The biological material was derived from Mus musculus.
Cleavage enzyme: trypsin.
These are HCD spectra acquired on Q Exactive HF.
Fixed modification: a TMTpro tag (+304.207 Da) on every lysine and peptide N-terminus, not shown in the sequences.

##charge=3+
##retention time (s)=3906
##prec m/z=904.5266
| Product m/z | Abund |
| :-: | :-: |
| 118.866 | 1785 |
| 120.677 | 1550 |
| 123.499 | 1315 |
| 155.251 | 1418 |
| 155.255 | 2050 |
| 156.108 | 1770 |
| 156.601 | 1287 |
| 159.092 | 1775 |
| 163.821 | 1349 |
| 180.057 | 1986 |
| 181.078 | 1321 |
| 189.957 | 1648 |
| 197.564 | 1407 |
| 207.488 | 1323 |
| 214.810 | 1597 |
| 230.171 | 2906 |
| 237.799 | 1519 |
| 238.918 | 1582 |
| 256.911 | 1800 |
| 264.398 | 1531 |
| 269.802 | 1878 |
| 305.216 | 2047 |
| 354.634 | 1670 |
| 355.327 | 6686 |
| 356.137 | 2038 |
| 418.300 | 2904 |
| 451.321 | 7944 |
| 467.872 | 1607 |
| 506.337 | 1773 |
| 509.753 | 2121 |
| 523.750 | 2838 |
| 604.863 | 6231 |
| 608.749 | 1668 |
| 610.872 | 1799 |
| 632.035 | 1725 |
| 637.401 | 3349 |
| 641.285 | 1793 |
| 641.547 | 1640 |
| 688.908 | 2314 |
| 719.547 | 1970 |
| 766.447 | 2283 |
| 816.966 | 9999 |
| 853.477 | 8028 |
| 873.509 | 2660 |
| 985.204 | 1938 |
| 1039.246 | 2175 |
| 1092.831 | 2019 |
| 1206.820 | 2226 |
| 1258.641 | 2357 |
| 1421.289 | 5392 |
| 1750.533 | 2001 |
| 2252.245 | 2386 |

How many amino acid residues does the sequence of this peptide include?
Residue count: 17.

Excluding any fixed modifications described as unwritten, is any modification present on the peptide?
No, none to report.

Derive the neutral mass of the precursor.
It comes to 2710.558 Da, via (m/z − 1.00728) × 3.

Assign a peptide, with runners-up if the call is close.
#1 LEDKNPAGGAALLSEWK | 99%

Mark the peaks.
imm. W	159.092
cleaved tag	305.216
b1	418.300
y1	451.321
b5(2+)	604.863
y2	637.401
b7(2+)	688.908
y3	766.447
b11(2+)	816.966
y4	853.477
b12(2+)	873.509

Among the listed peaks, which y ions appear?
y1, y2, y3 and y4.

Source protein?
Sphingomyelin phosphodiesterase 3 (Smpd3, Q9JJY3), residues 100 to 116.